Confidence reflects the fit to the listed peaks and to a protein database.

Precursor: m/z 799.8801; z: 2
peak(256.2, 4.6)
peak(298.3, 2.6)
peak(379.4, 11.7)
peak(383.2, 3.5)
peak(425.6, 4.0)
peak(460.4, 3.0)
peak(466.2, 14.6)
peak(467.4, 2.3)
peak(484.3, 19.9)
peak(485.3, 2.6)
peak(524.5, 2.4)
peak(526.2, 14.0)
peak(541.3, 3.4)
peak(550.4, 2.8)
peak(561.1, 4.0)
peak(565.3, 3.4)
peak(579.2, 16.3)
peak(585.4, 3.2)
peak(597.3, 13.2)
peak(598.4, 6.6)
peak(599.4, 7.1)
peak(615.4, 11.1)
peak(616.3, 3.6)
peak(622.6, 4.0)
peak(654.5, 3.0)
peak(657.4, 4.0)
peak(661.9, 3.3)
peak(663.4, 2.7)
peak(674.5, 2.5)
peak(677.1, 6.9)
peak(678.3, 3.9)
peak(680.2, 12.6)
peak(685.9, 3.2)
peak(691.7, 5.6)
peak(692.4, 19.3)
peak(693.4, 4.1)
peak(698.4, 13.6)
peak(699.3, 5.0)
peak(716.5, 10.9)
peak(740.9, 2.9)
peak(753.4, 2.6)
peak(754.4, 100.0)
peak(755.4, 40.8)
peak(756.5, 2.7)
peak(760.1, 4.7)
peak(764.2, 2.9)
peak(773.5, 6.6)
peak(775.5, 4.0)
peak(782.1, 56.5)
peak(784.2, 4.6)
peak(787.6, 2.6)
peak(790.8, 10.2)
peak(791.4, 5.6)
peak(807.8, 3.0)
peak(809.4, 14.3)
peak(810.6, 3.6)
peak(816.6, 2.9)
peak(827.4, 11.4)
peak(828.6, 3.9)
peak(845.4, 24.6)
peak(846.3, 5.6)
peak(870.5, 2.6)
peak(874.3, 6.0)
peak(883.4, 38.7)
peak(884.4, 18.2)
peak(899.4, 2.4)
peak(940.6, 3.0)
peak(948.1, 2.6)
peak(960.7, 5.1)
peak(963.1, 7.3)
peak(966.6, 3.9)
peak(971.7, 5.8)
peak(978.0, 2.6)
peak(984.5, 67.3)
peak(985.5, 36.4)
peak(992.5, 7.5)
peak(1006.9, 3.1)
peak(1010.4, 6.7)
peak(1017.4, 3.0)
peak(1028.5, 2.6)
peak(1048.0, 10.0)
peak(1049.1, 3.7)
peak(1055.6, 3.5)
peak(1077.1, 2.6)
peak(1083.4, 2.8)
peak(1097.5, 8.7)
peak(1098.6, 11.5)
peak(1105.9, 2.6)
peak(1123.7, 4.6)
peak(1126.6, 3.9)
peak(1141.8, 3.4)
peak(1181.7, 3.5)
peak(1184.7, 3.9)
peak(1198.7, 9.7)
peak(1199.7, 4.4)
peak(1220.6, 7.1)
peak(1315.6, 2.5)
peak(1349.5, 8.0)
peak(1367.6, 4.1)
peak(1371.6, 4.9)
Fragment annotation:
mz,ion
379.4,y3 +FGR
526.2,y4 +F
657.4,y5 +M
754.4,y6 +P
883.4,y7 +E
984.5,y8 +T
1097.5,y9 +L
1198.7,y10 +T
615.4,b6
716.5,b7 +T
845.4,b8 +E
1220.6,b11 +PMF
1367.6,b12 +F
1181.7,y10-17
383.2,b4-18
484.3,b5-18
597.3,b6-18
698.4,b7-18
827.4,b8-18
1055.6,b10-18
790.8,precursor-18^2+
485.3,b5-18 isotope
598.4,b6-18 isotope
616.3,b6 isotope
699.3,b7-18 isotope
755.4,y6 isotope
828.6,b8-18 isotope
846.3,b8 isotope
884.4,y7 isotope
985.5,y8 isotope
1199.7,y10 isotope
Potential peptides: {"EVGDTLTEPMFFGR": "firm, 99%"}
Modifications: none; Monoisotopic mass: 1597.7446 Da; Precursor error: +0.6 ppm; Matched intensity: 57%; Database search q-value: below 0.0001; Observed mass: 1597.746 Da; Order not fixed by the main ion series: E1-D4, G13-R14

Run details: The study covers Bathymodiolus thermophilus and Bathymodiolus azoricus. Sample conditions: material: gill tissue. Proteins were digested with trypsin. Fragment masses are of low resolution, good to about 0.5 m/z.